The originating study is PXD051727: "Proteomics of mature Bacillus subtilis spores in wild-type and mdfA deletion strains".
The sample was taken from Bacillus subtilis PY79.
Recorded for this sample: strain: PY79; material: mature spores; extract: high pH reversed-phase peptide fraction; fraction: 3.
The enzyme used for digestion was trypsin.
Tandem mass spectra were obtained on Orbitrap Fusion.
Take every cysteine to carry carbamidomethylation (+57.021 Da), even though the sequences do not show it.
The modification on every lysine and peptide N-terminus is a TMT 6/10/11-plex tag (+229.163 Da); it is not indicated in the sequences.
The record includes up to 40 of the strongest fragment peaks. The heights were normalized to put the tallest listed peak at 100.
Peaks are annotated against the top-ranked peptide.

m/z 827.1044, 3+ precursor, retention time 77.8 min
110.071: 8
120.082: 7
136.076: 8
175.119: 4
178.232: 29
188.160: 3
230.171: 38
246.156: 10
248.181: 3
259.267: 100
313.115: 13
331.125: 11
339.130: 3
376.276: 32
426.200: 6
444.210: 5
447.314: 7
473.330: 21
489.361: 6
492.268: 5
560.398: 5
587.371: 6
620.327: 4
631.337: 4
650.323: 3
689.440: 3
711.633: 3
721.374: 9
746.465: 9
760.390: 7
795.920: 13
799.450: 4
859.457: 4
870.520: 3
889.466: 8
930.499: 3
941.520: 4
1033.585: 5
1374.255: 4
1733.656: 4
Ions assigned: y1 = 376.28, y2 = 447.31, y3 = 560.40, y4 = 689.44, y5 = 746.47, y12++ = 795.92, y15++ = 930.50, b2 = 492.27, b3 = 620.33, b4 = 721.37, b6 = 889.47, imm(F) = 120.08, whole tag = 230.17
Match: FDQTPALNQTCDIGEIAK [99%]
Modifications: only the fixed ones
Chemical formula: C102[13C]8H177N25[15N]2O35S
Monoisotopic mass: 2478.2830 Da
Precursor error: +3.4 ppm
Intensity explained: 34%
Backbone bonds with an ion: 9 of 17
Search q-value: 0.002
Taxon: Bacillus subtilis
Neutral mass: 2478.291 Da